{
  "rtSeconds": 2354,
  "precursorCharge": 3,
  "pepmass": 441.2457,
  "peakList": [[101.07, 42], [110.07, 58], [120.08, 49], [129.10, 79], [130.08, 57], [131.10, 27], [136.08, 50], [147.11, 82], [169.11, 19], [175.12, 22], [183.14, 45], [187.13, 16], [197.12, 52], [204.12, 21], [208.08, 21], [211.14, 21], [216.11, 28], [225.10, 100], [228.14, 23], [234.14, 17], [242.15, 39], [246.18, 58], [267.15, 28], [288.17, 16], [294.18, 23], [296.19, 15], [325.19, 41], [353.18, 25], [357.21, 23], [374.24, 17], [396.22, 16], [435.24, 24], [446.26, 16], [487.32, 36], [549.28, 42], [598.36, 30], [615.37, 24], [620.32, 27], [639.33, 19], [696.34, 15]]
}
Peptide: SHPINASQIQVK (prob. 99%)
Modified residues: none | Chemical formula: C57H96N18O18 | Calculated mass: 1320.7150 Da | Precursor mass error: +0.2 ppm | Backbone bonds with an ion: 8 of 11 | Protein match: Spectrin alpha chain, non-erythrocytic 1 (SPTAN1, P07751) | Position in protein: 324-335 | Organism: Gallus gallus | Stretches of unproven order: S1-H2, P3-I4, S7-Q8
Identified fragments: 147.11 [y1+ +K]; 246.18 [y2+ +V]; 374.24 [y3+ +Q]; 487.32 [y4+ +I]; 225.10 [b2+ +SH]; 435.24 [b4+ +PI]; 549.28 [b5+ +N]; 620.32 [b6+ +A]; 130.08 [y1-NH3+]; 357.21 [y3-NH3+]; 598.36 [y5-NH3+]; 242.15 [int. QI]; 325.19 [int. PIN]; 396.22 [int. PINA]; 110.07 [imm(H)]

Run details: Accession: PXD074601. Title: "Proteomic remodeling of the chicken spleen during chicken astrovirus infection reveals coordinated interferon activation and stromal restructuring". The material is from Gallus gallus. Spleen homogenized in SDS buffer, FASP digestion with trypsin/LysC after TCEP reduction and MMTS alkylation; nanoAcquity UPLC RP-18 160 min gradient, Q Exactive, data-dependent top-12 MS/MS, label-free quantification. Sample conditions: strain: specific-pathogen-free White Leghorn; material: spleen; time: 4 days post-infection. enzyme=trypsin. Data were collected on Q Exactive.